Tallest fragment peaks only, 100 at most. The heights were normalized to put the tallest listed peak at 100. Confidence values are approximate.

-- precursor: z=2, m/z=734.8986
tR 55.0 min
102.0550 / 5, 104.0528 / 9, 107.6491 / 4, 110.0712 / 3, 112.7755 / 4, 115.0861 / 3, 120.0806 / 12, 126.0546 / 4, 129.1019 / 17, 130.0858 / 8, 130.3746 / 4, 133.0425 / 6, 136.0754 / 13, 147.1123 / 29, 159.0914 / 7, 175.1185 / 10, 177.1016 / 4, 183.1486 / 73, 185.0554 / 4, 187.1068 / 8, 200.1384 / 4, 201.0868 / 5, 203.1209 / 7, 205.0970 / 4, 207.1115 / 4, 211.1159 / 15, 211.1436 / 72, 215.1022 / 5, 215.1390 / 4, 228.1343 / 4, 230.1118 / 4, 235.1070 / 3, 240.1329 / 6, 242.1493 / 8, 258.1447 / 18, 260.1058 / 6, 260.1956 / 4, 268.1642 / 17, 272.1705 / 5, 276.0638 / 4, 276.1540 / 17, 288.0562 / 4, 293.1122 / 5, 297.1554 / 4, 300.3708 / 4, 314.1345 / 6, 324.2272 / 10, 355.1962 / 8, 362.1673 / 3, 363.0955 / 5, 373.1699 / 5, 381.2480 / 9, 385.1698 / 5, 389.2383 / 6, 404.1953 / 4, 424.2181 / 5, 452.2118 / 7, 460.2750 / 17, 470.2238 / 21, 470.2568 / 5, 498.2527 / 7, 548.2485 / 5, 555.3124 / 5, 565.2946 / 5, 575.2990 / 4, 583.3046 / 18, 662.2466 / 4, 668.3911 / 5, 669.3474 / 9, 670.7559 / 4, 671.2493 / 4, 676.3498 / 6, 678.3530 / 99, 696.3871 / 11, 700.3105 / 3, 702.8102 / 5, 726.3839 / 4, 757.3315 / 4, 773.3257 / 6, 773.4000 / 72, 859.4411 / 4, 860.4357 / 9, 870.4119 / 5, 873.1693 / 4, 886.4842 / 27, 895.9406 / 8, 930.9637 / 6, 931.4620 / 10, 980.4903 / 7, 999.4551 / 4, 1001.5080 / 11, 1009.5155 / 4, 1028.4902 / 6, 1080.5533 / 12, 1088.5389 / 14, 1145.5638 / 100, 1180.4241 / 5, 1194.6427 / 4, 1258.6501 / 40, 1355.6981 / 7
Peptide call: IPLGSDLPTDAIEK (confidence 99%)
Chemical formula: C65H109N15O23 | Calculated monoisotopic mass: 1467.7821 Da | Precursor mass error: +0.4 ppm | Bonds covered: 13 of 13 | Protein: Uncharacterized protein LOC116299562 (LOC116299562, A0A6P8IA97)
Interpreted peaks:
- imm E, 102.0550
- y1-18, 129.1019
- y1-17, 130.0858
- y1, 147.1123
- a2, 183.1486
- b2, 211.1436
- y2-18, 258.1447
- internal-PLG, 268.1642
- y2, 276.1540
- internal-PTD, 314.1345
- b3, 324.2272
- internal-PLGS, 355.1962
- internal-LGSD, 373.1699
- b4, 381.2480
- internal-PTDA, 385.1698
- y3, 389.2383
- y4, 460.2750
- internal-PLGSD, 470.2238
- internal-PTDAI, 498.2527
- a6, 555.3124
- b6-18, 565.2946
- y5, 575.2990
- b6, 583.3046
- a7, 668.3911
- y13-18^2, 669.3474
- y6, 676.3498
- y13^2, 678.3530
- b7, 696.3871
- parent-17^2, 726.3839
- y7, 773.4000
- y8, 886.4842
- y9, 1001.5080
- b10, 1009.5155
- b11, 1080.5533
- y10, 1088.5389
- y11, 1145.5638
- y12, 1258.6501
- y13, 1355.6981

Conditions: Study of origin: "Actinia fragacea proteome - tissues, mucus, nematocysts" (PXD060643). Biological source: Actinia fragacea. Sample conditions: material: nematocysts; extract: SDT buffer protein extract, trypsin digest. The digestion used trypsin. Instrument of acquisition: Q Exactive HF.